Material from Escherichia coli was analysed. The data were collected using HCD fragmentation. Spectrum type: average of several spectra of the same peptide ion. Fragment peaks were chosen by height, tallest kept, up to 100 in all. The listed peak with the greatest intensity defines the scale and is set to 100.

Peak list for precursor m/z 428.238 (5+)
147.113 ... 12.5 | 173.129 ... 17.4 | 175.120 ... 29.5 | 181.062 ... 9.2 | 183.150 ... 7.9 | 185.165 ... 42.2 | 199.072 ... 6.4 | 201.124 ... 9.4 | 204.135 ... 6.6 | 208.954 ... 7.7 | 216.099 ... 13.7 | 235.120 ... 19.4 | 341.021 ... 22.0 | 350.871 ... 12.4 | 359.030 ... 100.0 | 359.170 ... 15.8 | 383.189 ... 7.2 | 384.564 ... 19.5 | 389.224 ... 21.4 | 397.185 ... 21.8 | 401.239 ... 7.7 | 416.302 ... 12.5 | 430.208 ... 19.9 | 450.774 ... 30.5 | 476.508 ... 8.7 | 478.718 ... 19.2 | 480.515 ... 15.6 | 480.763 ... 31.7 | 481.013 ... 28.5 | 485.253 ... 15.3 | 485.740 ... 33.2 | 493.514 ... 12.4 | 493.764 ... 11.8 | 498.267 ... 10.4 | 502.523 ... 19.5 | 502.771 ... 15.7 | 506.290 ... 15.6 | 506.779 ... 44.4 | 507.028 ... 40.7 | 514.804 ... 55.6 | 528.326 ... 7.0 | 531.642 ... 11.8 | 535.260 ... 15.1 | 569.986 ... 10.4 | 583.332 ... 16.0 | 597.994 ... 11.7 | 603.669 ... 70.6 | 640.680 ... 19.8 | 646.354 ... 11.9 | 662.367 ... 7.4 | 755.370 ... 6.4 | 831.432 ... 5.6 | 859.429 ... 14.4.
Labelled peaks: y1 +R (175.12) | y6 2+ (401.24) | y7 2+ +V (450.77) | y8 2+ +Q (514.80) | y9 2+ +H (583.33) | y9 3+ (389.22) | y11 2+ +SA (662.37) | y13 3+ +RL (531.64) | y14 3+ +D (569.99) | y15 3+ +T (603.67) | y16 3+ +Q (646.35) | b2 +LS (201.12) | y4-NH3 (528.33) | y8-NH3 2+ (506.29) | a2 (173.13)
Proposed peptides:
- LSQTDRLSAHQVQQTLRR (confident)
Modified residues: none; Chemical formula: C88H153N33O29; Theoretical neutral mass: 2136.1512 Da; Bonds covered: 10 of 17; From protein: Bifunctional aspartokinase/homoserine dehydrogenase 2 (metL, P00562); Location: 63-80; Protein's organism: Escherichia coli; Order not shown by the fragments: L1-S2, R6-L7, S8-A9, Q13-R17